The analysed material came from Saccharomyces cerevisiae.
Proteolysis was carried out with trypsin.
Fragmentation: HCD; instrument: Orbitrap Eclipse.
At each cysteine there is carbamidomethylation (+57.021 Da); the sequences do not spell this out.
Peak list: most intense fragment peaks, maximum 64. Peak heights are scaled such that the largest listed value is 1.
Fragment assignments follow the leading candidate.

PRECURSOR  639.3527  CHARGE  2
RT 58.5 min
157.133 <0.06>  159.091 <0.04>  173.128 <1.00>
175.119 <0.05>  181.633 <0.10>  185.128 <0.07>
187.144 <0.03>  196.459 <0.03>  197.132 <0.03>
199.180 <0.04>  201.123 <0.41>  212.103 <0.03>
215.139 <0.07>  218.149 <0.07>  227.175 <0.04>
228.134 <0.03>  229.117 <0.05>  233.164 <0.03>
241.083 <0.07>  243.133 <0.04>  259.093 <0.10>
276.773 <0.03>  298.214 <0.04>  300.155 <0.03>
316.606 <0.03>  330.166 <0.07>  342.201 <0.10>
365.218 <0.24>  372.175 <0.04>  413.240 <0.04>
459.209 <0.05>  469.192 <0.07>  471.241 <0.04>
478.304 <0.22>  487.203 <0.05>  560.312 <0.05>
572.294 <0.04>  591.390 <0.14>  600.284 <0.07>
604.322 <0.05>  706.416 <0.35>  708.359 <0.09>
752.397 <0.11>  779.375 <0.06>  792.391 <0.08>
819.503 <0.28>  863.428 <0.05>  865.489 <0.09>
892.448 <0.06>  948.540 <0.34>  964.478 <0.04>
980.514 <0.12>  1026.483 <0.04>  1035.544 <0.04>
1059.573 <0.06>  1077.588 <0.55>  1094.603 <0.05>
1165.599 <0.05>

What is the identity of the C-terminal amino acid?
It is lysine (K).

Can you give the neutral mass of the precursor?
Computed: 1276.691 Da. Method: (m/z − 1.00728) × 2.

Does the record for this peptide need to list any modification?
The answer is no.

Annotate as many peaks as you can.
ion	m/z
y(2) +AK	218.149
y(3) +F	365.218
y(4) +I	478.304
y(5) +I	591.390
y(6) +D	706.416
y(7) +I	819.503
y(8) +E	948.540
y(9) +E	1077.588
b(2) +SL	201.123
b(3) +E	330.166
b(4) +E	459.209
b(5) +I	572.294
y(9)-H2O	1059.573
a(2)	173.128
internal II-CO	199.180
internal LE-CO	215.139
internal II	227.175
internal ID	229.117
internal EE-H2O	241.083
internal LE	243.133
internal EE	259.093
internal IDI	342.201
internal LEE	372.175
internal EEID	487.203

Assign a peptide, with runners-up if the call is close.
SLEEIDIIFAK
Match confidence: 99%

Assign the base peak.
That's a(2) at m/z 173.128, in other words the first 2 residues (SL), charge 1+, minus CO.

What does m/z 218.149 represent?
For m/z 218.149, the assignment is y(2): the last 2 residues (AK), charge 1+.